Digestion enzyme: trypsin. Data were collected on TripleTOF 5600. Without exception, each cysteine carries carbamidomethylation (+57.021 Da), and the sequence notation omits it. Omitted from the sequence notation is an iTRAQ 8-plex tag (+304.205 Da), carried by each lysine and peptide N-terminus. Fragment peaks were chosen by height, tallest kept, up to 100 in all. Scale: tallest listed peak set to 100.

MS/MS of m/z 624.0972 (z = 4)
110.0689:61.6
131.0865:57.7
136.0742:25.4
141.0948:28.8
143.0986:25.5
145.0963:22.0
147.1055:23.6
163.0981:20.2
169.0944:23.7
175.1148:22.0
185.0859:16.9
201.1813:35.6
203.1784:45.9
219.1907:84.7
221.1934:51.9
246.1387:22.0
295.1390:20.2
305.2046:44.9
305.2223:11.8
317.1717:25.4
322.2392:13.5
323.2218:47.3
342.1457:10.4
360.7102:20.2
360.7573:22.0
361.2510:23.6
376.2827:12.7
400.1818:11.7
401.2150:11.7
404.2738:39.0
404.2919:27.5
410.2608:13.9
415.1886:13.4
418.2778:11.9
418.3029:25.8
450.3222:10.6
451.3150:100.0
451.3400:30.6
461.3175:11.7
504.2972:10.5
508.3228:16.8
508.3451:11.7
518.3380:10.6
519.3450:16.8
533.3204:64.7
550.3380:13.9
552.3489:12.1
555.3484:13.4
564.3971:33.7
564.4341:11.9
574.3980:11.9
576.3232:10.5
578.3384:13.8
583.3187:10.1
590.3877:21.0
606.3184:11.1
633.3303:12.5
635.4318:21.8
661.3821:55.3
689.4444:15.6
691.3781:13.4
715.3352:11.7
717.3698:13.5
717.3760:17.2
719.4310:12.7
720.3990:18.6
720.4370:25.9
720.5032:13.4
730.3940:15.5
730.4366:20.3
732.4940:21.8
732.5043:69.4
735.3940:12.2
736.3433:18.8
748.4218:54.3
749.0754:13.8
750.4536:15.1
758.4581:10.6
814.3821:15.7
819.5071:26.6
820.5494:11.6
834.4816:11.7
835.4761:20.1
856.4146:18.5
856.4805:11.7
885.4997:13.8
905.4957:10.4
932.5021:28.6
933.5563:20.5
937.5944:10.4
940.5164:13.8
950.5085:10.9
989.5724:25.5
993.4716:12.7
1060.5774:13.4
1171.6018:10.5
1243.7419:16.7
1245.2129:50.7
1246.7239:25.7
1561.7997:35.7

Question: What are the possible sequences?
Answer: {"VEQSPSQSTQNALSPALK": 0.99}

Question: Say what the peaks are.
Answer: [(376.28, "a(1)"), (400.18, "QSPS internal"), (404.27, "b(1)"), (410.26, "y(5)^2"), (451.32, "y(1)"), (533.32, "b(2)"), (550.34, "y(8)-H2O^2"), (564.40, "y(2)"), (635.43, "y(3)"), (661.38, "b(3)"), (730.39, "b(4)-H2O"), (732.49, "y(4)"), (748.42, "b(4)"), (932.50, "b(6)"), (1060.58, "b(7)"), (1561.80, "b(12)")]

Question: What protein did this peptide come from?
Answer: Tudor domain-containing protein (Ahy_A06g030547, A0A445CWL1), residues 43 to 60; number of other genes with the same peptide: 1.

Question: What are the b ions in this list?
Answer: b1, b2, b3, b4, b6, b7 and b12.

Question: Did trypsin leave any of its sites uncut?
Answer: It has none.